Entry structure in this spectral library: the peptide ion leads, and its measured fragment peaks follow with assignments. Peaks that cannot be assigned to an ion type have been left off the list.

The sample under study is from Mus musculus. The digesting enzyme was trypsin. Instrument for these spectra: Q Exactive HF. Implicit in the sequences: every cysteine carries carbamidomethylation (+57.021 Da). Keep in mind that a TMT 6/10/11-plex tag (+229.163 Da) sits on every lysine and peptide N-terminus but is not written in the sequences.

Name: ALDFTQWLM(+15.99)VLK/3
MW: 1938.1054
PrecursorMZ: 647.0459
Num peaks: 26
101.072 8 Q immonium
120.081 18 F immonium
159.092 100 W immonium
230.114 2 int(TQ)
230.171 30 intact tag
261.128 4 int(LM(+15.99))
273.213 5 a1
301.208 12 b1
376.276 51 y1
386.298 3 a2
414.292 11 b2
489.361 50 y2
529.319 64 b3
588.429 29 y3
671.467 38 y4-64
676.388 32 b4
735.466 8 y4
749.443 4 a5
759.425 18 b5-18
777.436 27 b5
784.551 11 y5-64
877.499 12 a6
887.484 10 b6-18
905.495 56 b6
1063.579 3 a7
1091.573 5 b7
Match confidence: high

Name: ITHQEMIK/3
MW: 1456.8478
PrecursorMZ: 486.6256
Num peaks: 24
101.072 24 Q immonium
102.056 13 E immonium
110.072 78 H immonium
230.171 100 intact tag
239.114 4 int(TH)
240.098 4 int(QE-18)
258.109 5 int(QE)
291.185 7 b3^2+
315.260 12 a1
343.255 27 b1
355.214 21 b4^2+
376.276 68 y1
411.221 5 b5-17^2+
416.307 5 a2
419.735 7 b5^2+
426.292 11 b2-18
444.302 46 b2
489.361 27 y2
553.367 12 a3
563.350 5 b3-18
581.362 29 b3
620.401 15 y3
749.445 8 y4
860.476 4 y5-17
Match confidence: high

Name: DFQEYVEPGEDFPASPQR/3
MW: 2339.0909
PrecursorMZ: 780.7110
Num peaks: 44
102.056 11 E immonium
120.081 13 F immonium
136.076 56 Y immonium
141.102 3 int(PA-28)
155.082 14 int(PG)
158.093 3 y1-17
169.098 4 int(PA)
175.119 18 y1
185.092 3 int(SP)
187.072 5 int(GE)
226.119 11 int(PQ)
230.171 28 intact tag
256.130 6 int(PAS)
284.088 4 int(GED-18)
284.125 14 int(EPG)
302.099 7 int(GED)
345.198 19 b1
383.204 16 y3-17
399.152 22 int(PGED)
400.231 15 y3
464.271 7 a2
470.236 4 y4-17
487.263 10 y4
492.267 16 b2
546.220 3 int(PGEDF)
558.301 9 y5
592.329 8 a3
620.326 36 b3
637.344 3 y6-18
638.328 7 y6-17
655.354 56 y6
721.374 25 a4
749.369 100 b4
785.396 4 y7-17
802.423 44 y7
884.438 20 a5
912.432 46 b5
917.450 10 y8
983.508 5 a6
1011.501 14 b6
1046.490 3 y9
1103.513 11 y10
1140.544 10 b7
1200.567 24 y11
Match confidence: high

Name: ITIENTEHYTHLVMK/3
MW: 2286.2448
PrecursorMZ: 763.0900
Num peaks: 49
102.056 6 E immonium
110.072 100 H immonium
136.076 5 Y immonium
211.119 3 int(TH-28)
221.104 5 int(TH-18)
223.156 7 int(HL-28)
230.170 50 intact tag
239.114 11 int(TH)
249.098 3 int(EH-18)
251.151 7 int(HL)
267.109 4 int(EH)
273.136 5 int(HY-28)
301.130 8 int(HY)
315.260 10 a1
343.254 14 b1
352.198 7 int(THL)
376.276 28 y1
384.167 4 int(HYT-18)
402.177 7 int(HYT)
428.768 2 y5^2+
444.302 16 b2
451.266 6 int(THLV)
507.317 39 y2
529.393 4 a3
539.377 3 b3-18
557.387 14 b3
575.309 3 b8-18^2+
584.315 17 b8^2+
606.385 44 y3
658.436 3 a4
665.847 4 b9^2+
686.430 23 b4
707.366 9 b10-18^2+
716.371 4 b10^2+
719.470 29 y4
772.478 2 a5
784.899 2 b11^2+
800.473 21 b5
856.530 13 y5
873.527 5 a6
883.511 6 b6-18
901.521 16 b6
957.577 9 y6
1002.568 10 a7
1012.553 8 b7-18
1030.564 44 b7
1120.641 3 y7
1139.629 3 a8
1167.622 6 b8
Match confidence: high

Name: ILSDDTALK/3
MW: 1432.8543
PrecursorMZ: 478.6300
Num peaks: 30
145.097 4 int(TA-28)
173.092 2 int(TA)
185.056 2 int(SD-18)
189.087 1 int(DT-28)
199.072 8 int(DT-18)
203.067 5 int(SD)
217.082 2 int(DT)
230.171 76 intact tag
231.061 2 int(DD)
315.260 20 a1
318.093 2 int(SDD)
343.255 46 b1
359.249 3 y1-17
376.276 100 y1
428.344 4 a2
456.339 31 b2
489.361 72 y2
515.376 3 a3
525.361 10 b3-18
543.371 17 b3
560.398 21 y3
640.388 3 b4-18
658.399 40 b4
755.416 3 b5-18
773.426 57 b5
846.479 4 a6
856.463 16 b6-18
874.474 9 b6
917.515 2 a7
945.510 2 b7
Match confidence: fairly high

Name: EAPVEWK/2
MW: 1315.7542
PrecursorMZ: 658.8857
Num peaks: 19
102.056 12 E immonium
230.170 100 intact tag
326.171 12 int(PVE)
331.218 29 a1
359.213 69 b1
376.276 37 y1
402.255 23 a2
430.250 42 b2
527.304 12 b3
562.354 36 y2
598.377 11 a4
626.373 13 b4
673.390 4 y3-18
691.401 21 y3
727.419 6 a5
755.415 27 b5
790.467 5 y4
887.518 32 y5
958.565 9 y6
Match confidence: high